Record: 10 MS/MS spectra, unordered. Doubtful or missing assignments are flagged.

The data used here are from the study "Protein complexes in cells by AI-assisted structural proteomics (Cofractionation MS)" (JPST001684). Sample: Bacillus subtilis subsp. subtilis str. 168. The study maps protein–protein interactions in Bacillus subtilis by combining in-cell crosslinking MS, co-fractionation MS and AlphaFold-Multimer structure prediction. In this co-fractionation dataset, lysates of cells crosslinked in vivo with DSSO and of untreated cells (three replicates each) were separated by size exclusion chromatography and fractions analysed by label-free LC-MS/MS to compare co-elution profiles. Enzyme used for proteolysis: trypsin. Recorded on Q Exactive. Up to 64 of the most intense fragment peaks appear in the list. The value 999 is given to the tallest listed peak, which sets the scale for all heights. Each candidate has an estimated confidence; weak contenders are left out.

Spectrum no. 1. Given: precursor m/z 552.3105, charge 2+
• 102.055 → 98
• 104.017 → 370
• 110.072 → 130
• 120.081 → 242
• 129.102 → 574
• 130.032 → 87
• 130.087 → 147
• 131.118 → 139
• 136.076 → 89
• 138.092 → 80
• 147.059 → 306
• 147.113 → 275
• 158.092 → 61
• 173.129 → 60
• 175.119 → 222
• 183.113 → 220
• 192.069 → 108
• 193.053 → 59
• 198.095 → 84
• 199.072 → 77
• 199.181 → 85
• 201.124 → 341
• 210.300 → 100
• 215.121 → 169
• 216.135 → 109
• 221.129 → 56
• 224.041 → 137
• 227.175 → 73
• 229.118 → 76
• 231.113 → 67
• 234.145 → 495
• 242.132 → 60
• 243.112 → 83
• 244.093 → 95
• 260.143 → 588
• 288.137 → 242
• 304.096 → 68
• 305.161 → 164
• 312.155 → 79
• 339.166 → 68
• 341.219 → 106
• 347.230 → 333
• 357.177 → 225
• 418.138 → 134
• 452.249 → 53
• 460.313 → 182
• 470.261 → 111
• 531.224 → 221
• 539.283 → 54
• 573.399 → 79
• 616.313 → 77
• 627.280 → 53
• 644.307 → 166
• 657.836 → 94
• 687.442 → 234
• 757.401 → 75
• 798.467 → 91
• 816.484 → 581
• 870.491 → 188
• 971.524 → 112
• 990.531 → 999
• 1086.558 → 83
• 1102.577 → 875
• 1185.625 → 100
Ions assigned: 147.113 y1 +K, 234.145 y2 +S, 347.230 y3 +L, 460.313 y4 +L, 573.399 y5 +L, 687.442 y6 +N, 816.484 y7 +E, 990.531 y8 +C[+71.0371], 288.137 b2 +IC[+71.0371], 531.224 b4 +EN, 644.307 b5 +L, 129.102 y1-H2O, 130.087 y1-NH3, 216.135 y2-H2O, 798.467 y7-H2O, 627.280 b5-NH3, 260.143 a2, 616.313 a5, 173.129 LS-CO internal, 183.113 LS-H2O internal, 199.181 LL-CO internal, 201.124 LS internal, 227.175 LL internal, 244.093 EN internal, 304.096 C[+71.0371]E internal, 339.166 ENL-H2O internal, 341.219 NLL internal, 357.177 ENL internal, 418.138 C[+71.0371]EN internal, 470.261 ENLL internal, 102.055 imm(E)
Peptide: IC[+71.0371]ENLLLSK
How sure: good, 90%
Other possibilities: none

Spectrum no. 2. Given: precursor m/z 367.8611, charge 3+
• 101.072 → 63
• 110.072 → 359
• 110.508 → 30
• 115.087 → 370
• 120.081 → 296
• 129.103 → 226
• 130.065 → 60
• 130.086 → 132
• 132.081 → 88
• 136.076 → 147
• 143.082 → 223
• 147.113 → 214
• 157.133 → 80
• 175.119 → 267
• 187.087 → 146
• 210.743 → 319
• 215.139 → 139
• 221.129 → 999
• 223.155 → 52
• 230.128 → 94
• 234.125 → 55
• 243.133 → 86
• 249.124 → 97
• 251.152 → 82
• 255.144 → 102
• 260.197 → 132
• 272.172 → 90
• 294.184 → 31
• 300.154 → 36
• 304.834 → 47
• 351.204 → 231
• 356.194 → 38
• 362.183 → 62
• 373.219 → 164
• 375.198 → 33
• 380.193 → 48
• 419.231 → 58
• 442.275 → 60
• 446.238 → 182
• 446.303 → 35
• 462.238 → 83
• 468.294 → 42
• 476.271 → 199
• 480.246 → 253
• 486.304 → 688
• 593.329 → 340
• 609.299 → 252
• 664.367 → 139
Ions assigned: 175.119 y1 +R, 375.198 y3 +AE, 446.238 y4 +A, 609.299 y5 +Y, 243.133 b2 +LE, 215.139 a2, 362.183 p-NH3 3+, 110.072 imm(H), 136.076 imm(Y)
Peptide: LELHYAAER
How sure: firm, 98%
Other possibilities: none
Share of listed intensity explained: 19%

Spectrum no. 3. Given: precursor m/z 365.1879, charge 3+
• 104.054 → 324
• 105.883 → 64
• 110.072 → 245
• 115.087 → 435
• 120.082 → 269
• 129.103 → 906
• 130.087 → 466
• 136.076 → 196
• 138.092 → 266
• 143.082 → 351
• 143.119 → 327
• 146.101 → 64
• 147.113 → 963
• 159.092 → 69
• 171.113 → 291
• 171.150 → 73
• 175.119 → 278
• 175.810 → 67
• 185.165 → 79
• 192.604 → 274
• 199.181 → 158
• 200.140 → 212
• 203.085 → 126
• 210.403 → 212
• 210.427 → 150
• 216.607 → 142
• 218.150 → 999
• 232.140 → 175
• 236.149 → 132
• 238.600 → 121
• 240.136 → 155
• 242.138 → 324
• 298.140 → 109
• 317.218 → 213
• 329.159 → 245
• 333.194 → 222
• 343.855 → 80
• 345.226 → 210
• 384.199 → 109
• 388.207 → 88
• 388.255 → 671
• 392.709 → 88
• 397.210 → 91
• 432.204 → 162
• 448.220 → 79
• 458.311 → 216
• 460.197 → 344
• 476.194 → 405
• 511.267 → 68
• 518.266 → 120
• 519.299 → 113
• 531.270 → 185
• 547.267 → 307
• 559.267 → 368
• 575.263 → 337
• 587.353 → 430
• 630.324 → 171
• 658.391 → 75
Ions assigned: 147.113 y1 +K, 218.150 y2 +A, 317.218 y3 +V, 388.255 y4 +A, 519.299 y5 +M, 329.159 b3 +DRG, 476.194 b4 +M(+15.99), 238.600 b4 2+, 575.263 b5 +V, 129.103 y1-H2O, 130.087 y1-NH3, 200.140 y2-H2O, 511.267 b5-CH4SO, 547.267 a5, 343.855 p-CH4SO 3+, 104.054 imm(M)
Peptide: DRGM(+15.99)VMAVAK
How sure: good, 90%
Other possibilities: DRGMVM(+15.99)AVAK [speculative, 5%]
Share of listed intensity explained: 45%

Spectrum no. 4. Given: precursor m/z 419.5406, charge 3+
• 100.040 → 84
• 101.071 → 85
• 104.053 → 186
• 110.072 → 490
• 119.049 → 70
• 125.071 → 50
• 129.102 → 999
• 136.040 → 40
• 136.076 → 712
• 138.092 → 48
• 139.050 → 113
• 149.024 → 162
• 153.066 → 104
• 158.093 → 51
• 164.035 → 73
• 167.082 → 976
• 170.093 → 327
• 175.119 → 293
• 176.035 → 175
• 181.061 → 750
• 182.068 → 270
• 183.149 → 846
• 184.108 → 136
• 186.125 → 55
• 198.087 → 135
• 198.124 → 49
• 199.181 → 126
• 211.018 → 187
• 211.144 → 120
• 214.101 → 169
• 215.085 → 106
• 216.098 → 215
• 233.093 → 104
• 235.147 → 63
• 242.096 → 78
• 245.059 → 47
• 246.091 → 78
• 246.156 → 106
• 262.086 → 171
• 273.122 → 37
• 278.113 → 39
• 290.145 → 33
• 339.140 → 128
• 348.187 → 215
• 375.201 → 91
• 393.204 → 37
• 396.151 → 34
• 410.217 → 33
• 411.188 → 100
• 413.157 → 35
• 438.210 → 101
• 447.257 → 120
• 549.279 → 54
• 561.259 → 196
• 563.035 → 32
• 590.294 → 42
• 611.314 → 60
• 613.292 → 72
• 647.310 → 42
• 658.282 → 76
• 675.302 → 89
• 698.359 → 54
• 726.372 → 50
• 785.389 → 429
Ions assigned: 348.187 y4, 447.257 y5 +V, 698.359 y8 +GGH, 785.389 y9 +S, 393.204 y9 2+, 262.086 b2 +NM(+15.99), 129.102 y1-H2O, 198.087 b2-CH4SO, 245.059 b2-NH3, 104.053 imm(M), 110.072 imm(H)
Peptide: NM(+15.99)PISGGHVGGSK
How sure: good, 90%
Other possibilities: none
Share of listed intensity explained: 26%

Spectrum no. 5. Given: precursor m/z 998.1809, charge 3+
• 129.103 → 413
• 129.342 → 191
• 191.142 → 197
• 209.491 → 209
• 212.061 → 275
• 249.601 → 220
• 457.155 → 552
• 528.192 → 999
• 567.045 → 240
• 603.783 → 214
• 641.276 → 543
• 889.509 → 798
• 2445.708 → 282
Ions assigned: 889.509 y8, 457.155 b4, 528.192 b5 +A, 641.276 b6 +I, 129.103 y1-H2O
Peptide: (-17.03)-QTEDAIVYSVKPLTDAEM(+15.99)LPLSQVFAK
How sure: tentative, 60%
Other possibilities: none

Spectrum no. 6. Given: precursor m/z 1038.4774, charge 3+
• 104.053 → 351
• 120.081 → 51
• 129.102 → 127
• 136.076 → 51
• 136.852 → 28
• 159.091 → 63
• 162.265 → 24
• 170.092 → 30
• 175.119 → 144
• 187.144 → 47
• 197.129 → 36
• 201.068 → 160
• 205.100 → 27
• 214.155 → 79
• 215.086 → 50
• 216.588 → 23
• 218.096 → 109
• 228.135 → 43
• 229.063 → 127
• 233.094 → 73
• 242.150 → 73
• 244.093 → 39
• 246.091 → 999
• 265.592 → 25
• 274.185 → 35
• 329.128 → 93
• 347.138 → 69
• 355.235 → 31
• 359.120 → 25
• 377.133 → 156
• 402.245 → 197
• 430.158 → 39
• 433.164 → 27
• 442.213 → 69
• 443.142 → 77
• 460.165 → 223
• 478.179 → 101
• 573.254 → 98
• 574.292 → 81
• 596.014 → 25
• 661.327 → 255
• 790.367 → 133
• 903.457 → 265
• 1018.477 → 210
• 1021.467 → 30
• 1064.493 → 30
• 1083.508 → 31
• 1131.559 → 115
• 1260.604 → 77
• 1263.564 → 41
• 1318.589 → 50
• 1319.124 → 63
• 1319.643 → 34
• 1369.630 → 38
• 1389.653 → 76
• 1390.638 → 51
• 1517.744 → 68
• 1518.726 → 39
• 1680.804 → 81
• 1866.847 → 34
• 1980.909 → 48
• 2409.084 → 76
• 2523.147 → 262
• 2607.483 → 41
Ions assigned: 175.119 y1 +R, 274.185 y2 +V, 402.245 y3 +Q, 574.292 y5 +GD, 661.327 y6 +S, 790.367 y7 +E, 903.457 y8 +L, 1018.477 y9 +D, 1131.559 y10 +L, 1260.604 y11 +E, 1389.653 y12 +E, 1517.744 y13 +K, 1680.804 y14 +Y, 1980.909 y16 +NW, 2409.084 y20, 2523.147 y21 +N, 246.091 b2 +MN, 377.133 b3 +M, 478.179 b4 +T, 229.063 b2-NH3, 359.120 b3-H2O, 460.165 b4-H2O, 573.254 b5-H2O, 218.096 a2, 205.100 MT-CO internal, 215.086 MT-H2O internal, 228.135 IN internal, 233.094 MT internal, 244.093 NE internal, 329.128 NMT-H2O internal, 347.138 NMT internal, 430.158 NEDA internal, 104.053 imm(M), 136.076 imm(Y), 159.091 imm(W)
Peptide: MNMTINEDALNWYKEELDLESGDQVR
How sure: firm, 99%
Other possibilities: none
Share of listed intensity explained: 77%

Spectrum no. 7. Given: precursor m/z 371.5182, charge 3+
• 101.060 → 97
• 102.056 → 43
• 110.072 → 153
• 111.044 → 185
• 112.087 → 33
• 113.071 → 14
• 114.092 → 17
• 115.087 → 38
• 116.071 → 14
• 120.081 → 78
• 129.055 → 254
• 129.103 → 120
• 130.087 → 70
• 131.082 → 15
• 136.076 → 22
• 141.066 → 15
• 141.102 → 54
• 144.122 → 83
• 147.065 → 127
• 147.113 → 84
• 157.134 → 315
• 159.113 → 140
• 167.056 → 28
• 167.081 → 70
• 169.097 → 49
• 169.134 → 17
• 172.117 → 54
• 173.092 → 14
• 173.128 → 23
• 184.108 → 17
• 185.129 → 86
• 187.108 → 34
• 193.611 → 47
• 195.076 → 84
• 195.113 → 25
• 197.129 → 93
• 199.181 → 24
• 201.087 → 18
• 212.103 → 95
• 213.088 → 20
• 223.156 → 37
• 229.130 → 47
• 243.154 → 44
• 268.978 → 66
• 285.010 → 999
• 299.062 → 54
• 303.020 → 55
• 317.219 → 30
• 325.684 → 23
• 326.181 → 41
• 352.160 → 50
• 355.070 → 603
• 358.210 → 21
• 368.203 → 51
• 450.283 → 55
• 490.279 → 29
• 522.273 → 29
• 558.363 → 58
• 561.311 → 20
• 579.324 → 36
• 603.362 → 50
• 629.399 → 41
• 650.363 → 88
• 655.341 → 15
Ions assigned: 147.113 y1 +K, 450.283 y3 +FR, 579.324 y4 +E, 650.363 y5 +A, 325.684 y5 2+, 129.103 y1-H2O, 130.087 y1-NH3, 561.311 y4-H2O, 213.088 b2-CH4SO, 102.056 a1, 112.087 imm(R-NH3), 120.081 imm(F)
Peptide: EM(+15.99)SVAEFRK
How sure: good, 90%
Other possibilities: none
Share of listed intensity explained: 13%

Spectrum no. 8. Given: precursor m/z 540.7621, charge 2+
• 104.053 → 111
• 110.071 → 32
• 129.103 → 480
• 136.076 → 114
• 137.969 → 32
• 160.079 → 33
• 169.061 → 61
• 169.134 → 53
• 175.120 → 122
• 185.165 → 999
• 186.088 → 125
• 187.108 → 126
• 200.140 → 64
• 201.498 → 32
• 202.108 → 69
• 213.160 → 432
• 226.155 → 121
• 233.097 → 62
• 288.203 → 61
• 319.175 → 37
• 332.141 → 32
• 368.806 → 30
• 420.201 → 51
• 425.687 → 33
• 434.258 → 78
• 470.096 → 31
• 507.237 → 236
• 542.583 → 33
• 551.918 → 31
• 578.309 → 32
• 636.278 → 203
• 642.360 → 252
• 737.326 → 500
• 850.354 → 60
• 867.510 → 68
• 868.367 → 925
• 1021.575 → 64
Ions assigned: 175.120 y1 +R, 420.201 y3 +AC[+71.0371], 507.237 y4 +S, 636.278 y5 +E, 737.326 y6 +T, 868.367 y7 +M, 213.160 b2 +VI, 332.141 y2-NH3, 850.354 y7-H2O, 425.687 y7-H2O 2+, 185.165 a2, 233.097 MT internal, 104.053 imm(M)
Peptide: VIMTESAC[+71.0371]R
How sure: good, 90%
Other possibilities: none

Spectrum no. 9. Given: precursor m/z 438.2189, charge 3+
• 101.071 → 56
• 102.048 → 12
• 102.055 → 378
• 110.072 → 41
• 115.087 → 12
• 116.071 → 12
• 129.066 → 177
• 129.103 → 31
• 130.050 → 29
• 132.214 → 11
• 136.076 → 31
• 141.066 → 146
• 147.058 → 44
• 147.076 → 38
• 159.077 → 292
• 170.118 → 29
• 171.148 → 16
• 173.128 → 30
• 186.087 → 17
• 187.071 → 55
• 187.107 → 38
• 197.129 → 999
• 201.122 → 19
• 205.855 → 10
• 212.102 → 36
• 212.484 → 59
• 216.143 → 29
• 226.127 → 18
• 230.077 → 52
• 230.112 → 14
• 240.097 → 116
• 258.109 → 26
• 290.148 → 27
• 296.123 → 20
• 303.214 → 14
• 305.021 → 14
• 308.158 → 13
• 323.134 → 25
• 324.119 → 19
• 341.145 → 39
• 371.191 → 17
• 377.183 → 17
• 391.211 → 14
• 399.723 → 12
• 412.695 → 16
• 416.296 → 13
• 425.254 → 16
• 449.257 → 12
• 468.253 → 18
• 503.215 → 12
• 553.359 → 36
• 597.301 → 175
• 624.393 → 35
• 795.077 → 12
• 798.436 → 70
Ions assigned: 303.214 y2 +RK, 416.296 y3 +I, 553.359 y4 +H, 624.393 y5 +A, 798.436 y6 +C[+71.0371], 399.723 y6 2+, 449.257 y7 2+ +V, 187.071 b2 +DA, 129.103 y1-H2O, 391.211 y6-NH3 2+, 159.077 a2, 110.072 imm(H)
Peptide: DANDVC[+71.0371]AHIRK
How sure: good, 90%
Other possibilities: none

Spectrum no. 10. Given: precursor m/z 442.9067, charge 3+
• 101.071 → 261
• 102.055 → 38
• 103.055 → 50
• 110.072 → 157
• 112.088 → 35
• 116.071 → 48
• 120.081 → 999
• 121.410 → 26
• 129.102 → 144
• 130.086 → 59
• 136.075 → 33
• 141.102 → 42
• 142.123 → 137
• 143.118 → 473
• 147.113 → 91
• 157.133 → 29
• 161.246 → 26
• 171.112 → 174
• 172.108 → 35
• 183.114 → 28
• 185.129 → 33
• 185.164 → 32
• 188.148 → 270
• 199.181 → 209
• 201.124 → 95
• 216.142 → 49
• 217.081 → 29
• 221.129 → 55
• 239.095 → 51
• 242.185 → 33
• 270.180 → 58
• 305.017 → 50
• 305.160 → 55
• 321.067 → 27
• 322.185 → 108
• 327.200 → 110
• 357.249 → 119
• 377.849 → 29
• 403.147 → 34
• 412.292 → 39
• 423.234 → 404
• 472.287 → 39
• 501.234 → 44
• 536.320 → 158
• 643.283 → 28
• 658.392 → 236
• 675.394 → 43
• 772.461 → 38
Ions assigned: 322.185 y2 +FR, 423.234 y3 +T, 536.320 y4 +I, 242.185 b2 +KL, 305.160 y2-NH3, 403.147 TDEG internal, 102.055 imm(E), 112.088 imm(R-NH3), 120.081 imm(F)
Peptide: KLTDEGFITFR
How sure: good, 90%
Other possibilities: none
Share of listed intensity explained: 35%